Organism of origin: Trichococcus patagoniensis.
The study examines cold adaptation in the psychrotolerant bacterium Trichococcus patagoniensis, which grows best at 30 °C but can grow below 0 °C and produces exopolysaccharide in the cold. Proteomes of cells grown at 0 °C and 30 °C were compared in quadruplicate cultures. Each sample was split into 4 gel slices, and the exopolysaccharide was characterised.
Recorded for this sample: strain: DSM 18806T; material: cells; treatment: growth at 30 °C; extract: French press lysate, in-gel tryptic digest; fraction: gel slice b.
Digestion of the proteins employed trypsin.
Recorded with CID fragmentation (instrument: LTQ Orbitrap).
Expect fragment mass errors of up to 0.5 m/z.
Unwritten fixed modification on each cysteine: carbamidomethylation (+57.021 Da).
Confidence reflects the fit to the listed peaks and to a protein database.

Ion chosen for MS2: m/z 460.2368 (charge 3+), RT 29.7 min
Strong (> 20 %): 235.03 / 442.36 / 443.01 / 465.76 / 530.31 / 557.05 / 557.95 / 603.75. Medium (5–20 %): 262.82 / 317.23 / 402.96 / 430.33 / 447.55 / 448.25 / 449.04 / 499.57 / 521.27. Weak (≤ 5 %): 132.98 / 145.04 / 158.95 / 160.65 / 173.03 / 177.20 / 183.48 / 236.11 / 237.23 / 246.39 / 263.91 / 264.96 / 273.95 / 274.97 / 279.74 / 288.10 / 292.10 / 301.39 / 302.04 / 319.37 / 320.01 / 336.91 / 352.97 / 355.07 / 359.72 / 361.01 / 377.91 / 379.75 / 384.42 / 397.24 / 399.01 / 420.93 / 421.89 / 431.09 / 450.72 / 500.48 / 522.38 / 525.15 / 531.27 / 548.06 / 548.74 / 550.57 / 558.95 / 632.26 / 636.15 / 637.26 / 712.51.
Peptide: DGFEATAEKLAAR, 99%
Formula: C59H95N17O21; Mass error: -0.2 ppm; Protein match: Serine--tRNA ligase (serS, A0A2T5IIC9); Species: Trichococcus patagoniensis; Neutral mass: 1377.689 Da
Ion assignments:
m/z 145.04: a2
m/z 173.03: b2
m/z 317.23: y3
m/z 320.01: b3
m/z 379.75: y7++
m/z 402.96: y11+++
m/z 430.33: y4 or y8++
m/z 465.76: y9++
m/z 530.31: y10++
m/z 603.75: y11++